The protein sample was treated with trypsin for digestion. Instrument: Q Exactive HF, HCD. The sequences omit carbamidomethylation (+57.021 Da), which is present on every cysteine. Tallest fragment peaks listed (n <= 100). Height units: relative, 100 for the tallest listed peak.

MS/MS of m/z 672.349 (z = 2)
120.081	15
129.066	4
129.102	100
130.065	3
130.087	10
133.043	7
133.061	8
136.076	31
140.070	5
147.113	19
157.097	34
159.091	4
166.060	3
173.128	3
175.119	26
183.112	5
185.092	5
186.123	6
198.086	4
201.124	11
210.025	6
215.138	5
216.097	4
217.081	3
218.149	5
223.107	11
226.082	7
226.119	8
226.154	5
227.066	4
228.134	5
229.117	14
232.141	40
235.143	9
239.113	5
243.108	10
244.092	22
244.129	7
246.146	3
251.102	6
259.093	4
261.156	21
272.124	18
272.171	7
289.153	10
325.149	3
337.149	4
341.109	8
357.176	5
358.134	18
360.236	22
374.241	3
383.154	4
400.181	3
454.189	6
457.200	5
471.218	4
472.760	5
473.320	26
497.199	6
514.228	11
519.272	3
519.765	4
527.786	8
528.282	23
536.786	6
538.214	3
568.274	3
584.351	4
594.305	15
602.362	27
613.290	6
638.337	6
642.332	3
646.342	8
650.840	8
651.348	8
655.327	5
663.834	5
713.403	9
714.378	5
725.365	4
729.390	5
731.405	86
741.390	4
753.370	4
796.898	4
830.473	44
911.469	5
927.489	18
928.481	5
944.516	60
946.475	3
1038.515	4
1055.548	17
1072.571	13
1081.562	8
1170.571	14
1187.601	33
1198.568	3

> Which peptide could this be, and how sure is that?
  (carb)-IDQNVEELKGR (85%)
  something else (15%)

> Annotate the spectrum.
y1+ +R (175.119) | y2+ +G (232.141) | y3+ +K (360.236) | y4+ +L (473.320) | y5+ +E (602.362) | y6+ +E (731.405) | y7+ +V (830.473) | y8+ +N (944.516) | y8++ (472.760) | y9+ +Q (1072.571) | y9++ (536.786) | y10+ +D (1187.601) | y10++ (594.305) | b1+ +(carb)-I (157.097) | b2+ +D (272.124) | b3+ +Q (400.181) | b4+ +N (514.228) | b5+ +V (613.290) | y5-H2O+ (584.351) | y6-NH3+ (714.378) | y8-NH3+ (927.489) | y9-NH3+ (1055.548) | y9-H2O++ (527.786) | y9-NH3++ (528.282) | y10-NH3+ (1170.571) | b3-NH3+ (383.154) | b4-NH3+ (497.199) | a1+ (129.102) | a2+ (244.129) | prec-NH3++ (663.834) | internal-KG (186.123) | internal-VE-CO (201.124) | internal-DQ-CO (216.097) | internal-VE (229.117) | internal-QN (243.108) | internal-DQ (244.092) | internal-EE (259.093) | internal-DQN (358.134) | internal-QNVE (471.218)

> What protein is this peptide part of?
Apolipoprotein A-IV (APOA4, P06727), residues 190 to 200.